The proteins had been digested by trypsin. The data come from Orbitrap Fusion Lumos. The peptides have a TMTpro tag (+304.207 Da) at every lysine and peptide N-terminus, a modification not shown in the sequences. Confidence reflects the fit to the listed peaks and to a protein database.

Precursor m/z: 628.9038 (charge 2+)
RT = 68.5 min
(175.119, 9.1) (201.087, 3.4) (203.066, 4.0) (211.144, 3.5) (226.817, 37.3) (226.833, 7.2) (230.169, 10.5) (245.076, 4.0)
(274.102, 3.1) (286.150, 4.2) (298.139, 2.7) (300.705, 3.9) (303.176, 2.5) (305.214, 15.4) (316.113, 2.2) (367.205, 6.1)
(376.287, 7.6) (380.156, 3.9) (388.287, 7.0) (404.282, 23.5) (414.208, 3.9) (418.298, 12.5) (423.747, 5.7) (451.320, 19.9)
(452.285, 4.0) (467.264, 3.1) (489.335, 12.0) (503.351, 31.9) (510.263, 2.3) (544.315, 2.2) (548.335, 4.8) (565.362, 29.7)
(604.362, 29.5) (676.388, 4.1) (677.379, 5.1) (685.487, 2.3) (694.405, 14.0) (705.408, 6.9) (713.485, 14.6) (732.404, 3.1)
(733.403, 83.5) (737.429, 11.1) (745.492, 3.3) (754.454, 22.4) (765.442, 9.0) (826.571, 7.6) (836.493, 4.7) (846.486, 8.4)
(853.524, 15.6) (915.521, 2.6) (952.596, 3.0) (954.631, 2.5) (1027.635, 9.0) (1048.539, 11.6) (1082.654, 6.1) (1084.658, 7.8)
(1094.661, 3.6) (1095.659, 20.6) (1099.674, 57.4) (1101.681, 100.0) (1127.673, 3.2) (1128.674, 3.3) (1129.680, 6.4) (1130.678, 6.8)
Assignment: VVPLLQQR, 99%
Error: -0.5 ppm
Intensity explained: 24%
Cleavages seen: 6 of 7
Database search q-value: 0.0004
Observed mass: 1255.793 Da
Annotation: 175.119: y1, 286.150: y2-NH3, 303.176: y2, 305.214: whole tag, 376.287: a1, 404.282: b1, 414.208: y3-NH3, 452.285: int PLLQ, 503.351: b2, 544.315: y4, 685.487: a4, 713.485: b4, 737.429: y6-NH3, 754.454: y6, 826.571: b5, 836.493: y7-NH3, 853.524: y7, 954.631: b6